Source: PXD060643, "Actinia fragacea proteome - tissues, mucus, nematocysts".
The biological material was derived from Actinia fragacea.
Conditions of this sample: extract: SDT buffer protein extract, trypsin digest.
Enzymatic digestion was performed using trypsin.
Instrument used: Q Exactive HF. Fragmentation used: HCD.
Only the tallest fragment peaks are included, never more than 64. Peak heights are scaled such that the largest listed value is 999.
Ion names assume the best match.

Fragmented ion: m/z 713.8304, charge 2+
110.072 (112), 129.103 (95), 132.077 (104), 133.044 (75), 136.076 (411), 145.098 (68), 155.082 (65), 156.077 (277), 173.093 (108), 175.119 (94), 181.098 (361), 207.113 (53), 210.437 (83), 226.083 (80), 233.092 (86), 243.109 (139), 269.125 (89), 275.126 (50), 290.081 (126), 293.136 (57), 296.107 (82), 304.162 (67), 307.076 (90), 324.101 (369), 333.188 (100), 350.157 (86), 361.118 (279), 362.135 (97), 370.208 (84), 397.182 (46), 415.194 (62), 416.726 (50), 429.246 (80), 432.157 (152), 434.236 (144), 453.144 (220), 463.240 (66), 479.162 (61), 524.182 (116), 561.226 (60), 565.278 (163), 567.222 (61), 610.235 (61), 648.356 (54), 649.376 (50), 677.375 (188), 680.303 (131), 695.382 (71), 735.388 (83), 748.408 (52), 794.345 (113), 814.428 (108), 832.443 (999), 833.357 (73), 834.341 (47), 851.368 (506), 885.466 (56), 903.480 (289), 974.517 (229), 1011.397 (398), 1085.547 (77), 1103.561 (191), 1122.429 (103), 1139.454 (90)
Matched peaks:
* 156.077 = y1+ +H
* 293.136 = y2+ +H
* 350.157 = y3+ +G
* 463.240 = y4+ +L
* 648.356 = y5+ +K[Carbamidomethyl]
* 735.388 = y6+ +S
* 832.443 = y7+ +P
* 416.726 = y7++
* 903.480 = y8+ +A
* 974.517 = y9+ +A
* 1103.561 = y10+ +E
* 324.101 = b2+ +YC[Carbamidomethyl]
* 453.144 = b3+ +E
* 524.182 = b4+ +A
* 275.126 = y2-H2O+
* 814.428 = y7-H2O+
* 885.466 = y8-H2O+
* 1085.547 = y10-H2O+
* 296.107 = a2+
* 290.081 = int C[Carbamidomethyl]E
* 361.118 = int C[Carbamidomethyl]EA
* 370.208 = int PSK[Carbamidomethyl]
* 432.157 = int C[Carbamidomethyl]EAA
* 677.375 = int PSK[Carbamidomethyl]LGH
* 110.072 = imm. H
* 133.044 = imm. C(cam)
* 136.076 = imm. Y
Proposed sequence: YC[Carbamidomethyl]EAAPSK[Carbamidomethyl]LGHH
Assignment confidence: highly likely, 90%
PTMs: carbamidomethylation on C2 and carbamidomethylation on K8
Formula: C61H91N19O19S
Calculated monoisotopic mass: 1425.6459 Da
Share of listed intensity explained: 54%
Measured neutral mass: 1425.646 Da